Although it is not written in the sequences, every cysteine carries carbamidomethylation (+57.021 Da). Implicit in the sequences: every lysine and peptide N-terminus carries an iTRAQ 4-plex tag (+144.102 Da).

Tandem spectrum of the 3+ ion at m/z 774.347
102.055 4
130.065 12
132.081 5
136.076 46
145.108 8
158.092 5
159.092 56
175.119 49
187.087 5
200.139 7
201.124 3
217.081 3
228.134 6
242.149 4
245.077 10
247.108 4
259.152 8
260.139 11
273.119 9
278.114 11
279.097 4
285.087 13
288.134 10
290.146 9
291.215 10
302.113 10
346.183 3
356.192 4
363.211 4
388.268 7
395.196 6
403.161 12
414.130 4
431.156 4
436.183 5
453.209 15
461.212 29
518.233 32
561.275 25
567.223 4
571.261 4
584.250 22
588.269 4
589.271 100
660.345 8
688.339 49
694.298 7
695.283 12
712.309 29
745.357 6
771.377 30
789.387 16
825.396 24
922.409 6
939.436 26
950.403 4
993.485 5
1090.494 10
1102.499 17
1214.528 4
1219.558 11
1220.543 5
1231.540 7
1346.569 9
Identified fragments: y(1) +R = 175.119 | y(2) +D = 290.146 | y(3) +Y = 453.209 | y(4) +M = 584.250 | y(5) +Q = 712.309 | y(6) +I = 825.396 | y(7) +N = 939.436 | y(8) +Y = 1102.499 | y(9) +E = 1231.540 | y(10) +D = 1346.569 | b(1) +N = 259.152 | b(2) +S = 346.183 | b(3) +D = 461.212 | b(4) +G = 518.233 | b(5) +A = 589.271 | b(6) +V = 688.339 | b(7) +T = 789.387 | b(9) +WD = 1090.494 | y(1)-17 = 158.092 | y(2)-17 = 273.119 | y(3)-17 = 436.183 | y(4)-17 = 567.223 | y(5)-18 = 694.298 | y(5)-17 = 695.283 | y(7)-17 = 922.409 | b(5)-18 = 571.261 | b(7)-18 = 771.377 | a(5) = 561.275 | a(6) = 660.345 | int. NI-28 = 200.139 | int. VT = 201.124 | int. DE-28 = 217.081 | int. NI = 228.134 | int. IQ = 242.149 | int. DE = 245.077 | int. TW-28 = 260.139 | int. YN = 278.114 | int. YD = 279.097 | int. TW = 288.134 | int. WD = 302.113 | int. NIQ = 356.192 | int. TWD = 403.161 | int. WDE = 431.156 | Imm-E = 102.055 | Imm-Y = 136.076 | Imm-W = 159.092 | cleaved tag = 145.108
Best match: NSDGAVTWDEYNIQMYDR, 99%
Chemical formula: C97[13C]3H145N26[15N]O35S; Calculated monoisotopic mass: 2320.0188 Da; Explained intensity: 88%; Bonds covered: 17 of 17; Protein match: Reticulocalbin-2 (Rcn2, Q8BP92); Stretches of unproven order: none

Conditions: This one is from Mus musculus. Sample conditions: material: sperm; itraq mix: Cmtm4 knockout and wild type. For digestion, trypsin was used. These spectra were measured on Q Exactive.